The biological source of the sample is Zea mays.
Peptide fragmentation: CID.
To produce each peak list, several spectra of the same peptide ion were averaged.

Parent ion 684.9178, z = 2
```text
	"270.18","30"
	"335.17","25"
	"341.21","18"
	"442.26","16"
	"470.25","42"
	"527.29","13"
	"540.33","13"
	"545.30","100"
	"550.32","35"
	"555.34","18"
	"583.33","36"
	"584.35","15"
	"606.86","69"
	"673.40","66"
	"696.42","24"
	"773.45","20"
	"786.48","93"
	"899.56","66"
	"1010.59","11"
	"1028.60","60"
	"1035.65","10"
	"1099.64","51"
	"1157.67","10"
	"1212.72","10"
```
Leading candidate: GVLAEILKPIMGK (99%)
Modified residues: none | Elemental formula: C63H113N15O16S | Calculated monoisotopic mass: 1367.8210 Da | Order taken from the database: G1-V2, P9-I10, M11-K13
Fragment assignments:
* 545.30 = y5
* 786.48 = y7
* 606.86 = y11^2
* 673.40 = y6
* 899.56 = y8
* 1028.60 = y9
* 1099.64 = y10
* 470.25 = b5
* 583.33 = b6
* 550.32 = y10^2
* 270.18 = b3
* 335.17 = y3
* 696.42 = b7
* 555.34 = a6
* 341.21 = b4
* 442.26 = a5
* 584.35 = b6 isotope
* 1010.59 = y9-H2O
* 1212.72 = y11